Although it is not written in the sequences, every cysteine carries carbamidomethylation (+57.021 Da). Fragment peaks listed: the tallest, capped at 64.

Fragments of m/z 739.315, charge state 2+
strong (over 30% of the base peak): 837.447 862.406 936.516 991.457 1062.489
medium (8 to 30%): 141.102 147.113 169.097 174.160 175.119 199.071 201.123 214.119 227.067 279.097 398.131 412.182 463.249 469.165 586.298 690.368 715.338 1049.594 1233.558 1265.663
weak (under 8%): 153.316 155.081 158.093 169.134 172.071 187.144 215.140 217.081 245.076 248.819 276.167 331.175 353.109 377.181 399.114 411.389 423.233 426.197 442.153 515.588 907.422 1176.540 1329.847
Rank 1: EDGNAEFEYFTR [confident, 99%]
Modifications: none
Bond coverage: 10 of 11
Fragment annotation: y1 = 175.119, y2 = 276.167, y3 = 423.233, y4 = 586.298, y5 = 715.338, y6 = 862.406, y7 = 991.457, y8 = 1062.489, y9 = 1176.540, y10 = 1233.558, b2 = 245.076, y1-NH3 = 158.093, b2-H2O = 227.067, b4-H2O = 398.131, b4-NH3 = 399.114, b5-H2O = 469.165, a2 = 217.081, int. GN = 172.071

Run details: The analysed material came from Caenorhabditis elegans. The sample: material: whole worm lysate, RNA bait pulldown; time: gravid adult; medium: NGM plates with E. coli HB101. Digested with trypsin. MS used: Q Exactive. The peak lists were processed by MaxQuant, which moves fragments of known charge to their 1+ m/z.